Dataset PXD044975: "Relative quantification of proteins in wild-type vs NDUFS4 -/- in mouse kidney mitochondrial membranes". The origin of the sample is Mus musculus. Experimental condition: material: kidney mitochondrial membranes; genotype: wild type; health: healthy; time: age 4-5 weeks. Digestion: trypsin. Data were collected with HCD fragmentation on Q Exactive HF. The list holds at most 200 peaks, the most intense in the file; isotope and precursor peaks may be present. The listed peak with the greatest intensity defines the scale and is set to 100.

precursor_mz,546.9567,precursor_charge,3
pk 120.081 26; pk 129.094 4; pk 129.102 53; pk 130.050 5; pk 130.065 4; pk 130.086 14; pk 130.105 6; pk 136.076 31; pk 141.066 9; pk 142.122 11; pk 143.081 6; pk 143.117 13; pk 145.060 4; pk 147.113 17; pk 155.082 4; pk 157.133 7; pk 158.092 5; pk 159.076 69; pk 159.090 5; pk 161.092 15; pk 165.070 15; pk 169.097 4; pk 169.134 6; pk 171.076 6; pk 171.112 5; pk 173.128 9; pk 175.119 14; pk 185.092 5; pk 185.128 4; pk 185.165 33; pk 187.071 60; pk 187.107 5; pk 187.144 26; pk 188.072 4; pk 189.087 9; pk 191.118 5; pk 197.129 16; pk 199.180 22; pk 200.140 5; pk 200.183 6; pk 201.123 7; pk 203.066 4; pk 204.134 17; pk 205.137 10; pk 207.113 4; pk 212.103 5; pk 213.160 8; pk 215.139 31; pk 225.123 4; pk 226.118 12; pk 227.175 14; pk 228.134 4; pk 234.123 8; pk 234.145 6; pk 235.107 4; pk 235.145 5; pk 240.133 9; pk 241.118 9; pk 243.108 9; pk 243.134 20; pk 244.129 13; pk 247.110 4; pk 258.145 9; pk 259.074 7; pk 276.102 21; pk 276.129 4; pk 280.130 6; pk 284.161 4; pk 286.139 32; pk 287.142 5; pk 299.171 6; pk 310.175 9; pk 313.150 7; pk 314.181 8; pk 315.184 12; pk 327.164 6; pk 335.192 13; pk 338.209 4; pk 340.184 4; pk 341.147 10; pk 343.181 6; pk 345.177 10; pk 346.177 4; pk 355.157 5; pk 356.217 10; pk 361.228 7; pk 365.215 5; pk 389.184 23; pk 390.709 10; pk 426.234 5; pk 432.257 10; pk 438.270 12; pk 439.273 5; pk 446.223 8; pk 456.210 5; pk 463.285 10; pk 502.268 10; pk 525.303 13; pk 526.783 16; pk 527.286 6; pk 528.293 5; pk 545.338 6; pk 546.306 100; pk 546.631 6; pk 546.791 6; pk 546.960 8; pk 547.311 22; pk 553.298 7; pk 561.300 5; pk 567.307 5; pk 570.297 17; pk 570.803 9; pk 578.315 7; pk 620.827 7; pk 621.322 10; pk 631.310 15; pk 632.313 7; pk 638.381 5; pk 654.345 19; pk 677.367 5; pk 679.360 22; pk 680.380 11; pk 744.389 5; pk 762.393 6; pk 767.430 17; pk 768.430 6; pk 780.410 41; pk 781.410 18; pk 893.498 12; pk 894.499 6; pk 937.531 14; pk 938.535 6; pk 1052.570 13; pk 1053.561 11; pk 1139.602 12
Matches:
#1 DAVITSN[+0.9840]GLLTDKYK (0.99)
Modifications: deamidation on N7
Elemental formula: C72H119N17O26
Calculated mass: 1637.8512 Da
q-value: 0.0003
Protein match: Alpha-aminoadipic semialdehyde synthase, mitochondrial (Aass, Q99K67)
Organism: Mus musculus
Neutral mass: 1637.848 Da
Fragment ions: y1-H2O at 129.102; y1-NH3 at 130.086; imm. Y at 136.076; y1 at 147.113; a2 at 159.076; b2 at 187.071; b2 13C at 188.072; a3 at 258.145; b3 at 286.139; b3 13C at 287.142; y2 at 310.175; internal TDK-H2O at 327.164; internal TDK at 345.177; internal TDK 13C at 346.177; y3 at 438.270; y3 13C at 439.273; y9++ at 526.783; y9++ 13C at 527.286; p+++ at 546.960; y4 at 553.298; y10-H2O++ at 561.300; y10++ at 570.297; y10++ 13C at 570.803; y11++ at 620.827; y11++ 13C at 621.322; y5 at 654.345; y12++ at 677.367; y6 at 767.430; y6 13C at 768.430; y8 at 937.531; y8 13C at 938.535; y9 at 1052.570; y10 at 1139.602